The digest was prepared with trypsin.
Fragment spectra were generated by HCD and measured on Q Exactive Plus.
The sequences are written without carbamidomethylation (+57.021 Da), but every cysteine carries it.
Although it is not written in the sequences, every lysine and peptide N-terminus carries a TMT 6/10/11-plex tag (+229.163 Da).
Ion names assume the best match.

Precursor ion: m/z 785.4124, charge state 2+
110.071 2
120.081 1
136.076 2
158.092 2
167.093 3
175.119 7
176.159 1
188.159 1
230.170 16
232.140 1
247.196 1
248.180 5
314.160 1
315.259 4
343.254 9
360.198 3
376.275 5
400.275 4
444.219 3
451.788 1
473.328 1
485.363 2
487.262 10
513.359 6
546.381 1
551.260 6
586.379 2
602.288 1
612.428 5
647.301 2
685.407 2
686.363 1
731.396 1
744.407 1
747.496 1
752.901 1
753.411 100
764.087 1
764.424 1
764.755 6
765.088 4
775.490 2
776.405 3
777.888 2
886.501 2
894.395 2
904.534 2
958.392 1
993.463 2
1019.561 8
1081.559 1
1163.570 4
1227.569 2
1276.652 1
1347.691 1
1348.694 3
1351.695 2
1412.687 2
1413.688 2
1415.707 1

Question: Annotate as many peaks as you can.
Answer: Y immonium at 136.076 | y1-NH3 at 158.092 | y1 at 175.119 | cleaved tag at 230.170 | y2 at 232.140 | a1 at 315.259 | b1 at 343.254 | b2 at 400.275 | a3 at 485.363 | y5-CH4SO at 487.262 | b3 at 513.359 | y5 at 551.260 | y6-CH4SO at 602.288 | b4 at 612.428 | a5 at 747.496 | p-CH4SO++ at 753.411 | b5 at 775.490 | p-H2O++ at 776.405 | y8-CH4SO at 894.395 | b6 at 904.534 | y8 at 958.392 | y9-CH4SO at 993.463 | b7 at 1019.561 | y11-CH4SO at 1163.570 | y11 at 1227.569

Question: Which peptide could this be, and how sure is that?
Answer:
1) LGIVYEDTM(ox)AGR | 0.99

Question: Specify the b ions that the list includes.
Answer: b1, b2, b3, b4, b5, b6 and b7.

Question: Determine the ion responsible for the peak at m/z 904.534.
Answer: What appears at m/z 904.534 is b6, namely the first 6 residues (LGIVYE), charge 1+.